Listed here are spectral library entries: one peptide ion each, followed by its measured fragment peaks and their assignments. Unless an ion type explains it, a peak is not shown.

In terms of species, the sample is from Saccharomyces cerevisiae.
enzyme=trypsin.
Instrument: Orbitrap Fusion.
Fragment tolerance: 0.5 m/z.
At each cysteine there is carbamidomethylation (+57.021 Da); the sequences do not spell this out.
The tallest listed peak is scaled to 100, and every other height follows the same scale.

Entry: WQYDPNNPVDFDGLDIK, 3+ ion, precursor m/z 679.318
(298.27 7) [b2-NH3];
(315.10 10) [b2];
(375.21 20) [y3];
(460.28 17) [b3-H2O];
(478.13 16) [b3];
(508.52 25) [b8++];
(545.31 20) [y5];
(557.97 36) [b9++];
(559.83 37) [y10++];
(593.30 64) [b4];
(594.25 26) [b4 13C];
(615.37 22) [b10++];
(660.40 23) [y6];
(662.32 100) [a5];
(722.57 25) [y13++];
(804.35 22) [b6];
(807.48 52) [y7];
(808.50 21) [y7 13C];
(861.65 9) [y15++];
(901.44 21) [b7-NH3];
(918.46 71) [b7];
(919.42 49) [b7 13C];
(922.46 95) [y8];
(923.48 48) [y8 13C];
(945.74 12) [b16++];
(1021.54 10) [y9];
(1022.53 6) [y9 13C];
(1114.68 7) [b9];
(1118.69 12) [y10]
Confidence in the match: secure, 99%

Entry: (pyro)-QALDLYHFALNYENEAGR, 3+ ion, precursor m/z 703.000
(232.17 10) [y2];
(303.21 18) [y3];
(411.29 23) [b4];
(412.30 5) [b4 13C];
(419.94 25) [y7++];
(432.27 19) [y4];
(521.72 13) [b9++];
(524.40 23) [b5 or y9-H2O++];
(533.50 22) [y9++];
(546.34 100) [y5];
(547.33 30) [y5 13C];
(578.56 26) [b10++];
(635.57 14) [b11++];
(657.34 8) [y6-H2O];
(658.33 11) [y6-NH3];
(675.39 85) [y6];
(676.37 31) [y6 13C];
(687.39 9) [b6];
(717.11 86) [b12++];
(781.68 24) [b13++];
(792.66 21) [y13++];
(824.47 9) [b7];
(838.50 51) [y7 or b14++];
(903.22 43) [b15++];
(935.48 13) [y8-NH3];
(938.76 16) [b16++];
(952.49 30) [y8];
(971.51 14) [b8];
(972.54 7) [b8 13C];
(1042.59 81) [b9];
(1043.55 52) [b9 13C];
(1065.57 5) [y9];
(1155.64 40) [b10];
(1156.63 33) [b10 13C];
(1269.69 36) [b11];
(1270.68 30) [b11 13C]
Confidence in the match: secure, 99%

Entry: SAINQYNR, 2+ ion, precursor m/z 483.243
(159.07 7) [b2];
(175.08 7) [y1];
(244.16 3) [a3];
(272.16 25) [b3];
(289.20 24) [y2];
(347.65 3) [y5++];
(369.14 6) [b4-NH3];
(386.17 8) [b4];
(404.34 59) [y6++];
(452.28 43) [y3];
(453.26 9) [y3 13C];
(497.33 8) [b5-NH3];
(514.26 14) [b5];
(580.35 21) [y4];
(581.31 5) [y4 13C];
(660.29 6) [b6-NH3];
(661.45 3) [b6-NH3 13C];
(677.39 13) [b6];
(678.32 2) [b6 13C];
(694.40 100) [y5];
(695.29 31) [y5 13C];
(773.33 2) [b7-H2O];
(774.41 4) [b7-NH3];
(775.45 1) [b7-NH3 13C];
(790.38 4) [y6-NH3];
(791.44 5) [b7];
(807.43 28) [y6];
(808.48 7) [y6 13C]
Confidence in the match: secure, 99%